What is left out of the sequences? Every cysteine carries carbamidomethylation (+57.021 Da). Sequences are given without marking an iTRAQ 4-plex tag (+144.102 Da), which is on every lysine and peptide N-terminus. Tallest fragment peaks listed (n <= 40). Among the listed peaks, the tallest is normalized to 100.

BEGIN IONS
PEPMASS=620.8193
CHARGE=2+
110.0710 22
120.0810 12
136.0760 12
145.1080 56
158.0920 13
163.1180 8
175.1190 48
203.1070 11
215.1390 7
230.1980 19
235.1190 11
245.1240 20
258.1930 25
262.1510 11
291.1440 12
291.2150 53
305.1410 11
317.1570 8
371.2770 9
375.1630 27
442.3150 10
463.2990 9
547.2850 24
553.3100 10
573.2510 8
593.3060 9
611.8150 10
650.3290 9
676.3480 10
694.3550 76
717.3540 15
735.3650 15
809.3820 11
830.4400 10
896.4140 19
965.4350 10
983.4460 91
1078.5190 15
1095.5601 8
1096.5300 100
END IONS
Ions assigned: 145.1080 is intact tag, 158.0920 is y1-NH3, 175.1190 is y1, 230.1980 is a1, 245.1240 is y2-NH3, 258.1930 is b1, 262.1510 is y2, 547.2850 is b4, 593.3060 is y5, 611.8150 is p-H2O(2+), 676.3480 is y6-H2O, 694.3550 is y6, 717.3540 is b6-H2O, 735.3650 is b6, 809.3820 is y7, 830.4400 is b7-H2O, 896.4140 is y8, 965.4350 is y9-H2O, 983.4460 is y9
Assignment: LSSDTSLMSR
Probability: 0.99
Modified residues: only the fixed ones; Formula: C47[13C]3H89N14[15N]O19S; Theoretical neutral mass: 1239.6251 Da; Mass error: -0.8 ppm; Explained intensity: 57%; Cleavages seen: 8 of 9; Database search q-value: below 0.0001; Source protein: Antigen peptide transporter 2 (Tap2, P36371); Taxon: Mus musculus; Order taken from the database: L7-M8

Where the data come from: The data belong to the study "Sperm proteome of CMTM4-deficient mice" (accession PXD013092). Sample organism: Mus musculus. Sample conditions: material: sperm; itraq mix: Cmtm4 knockout and wild type. Enzyme: trypsin. Note that the instrument was Q Exactive.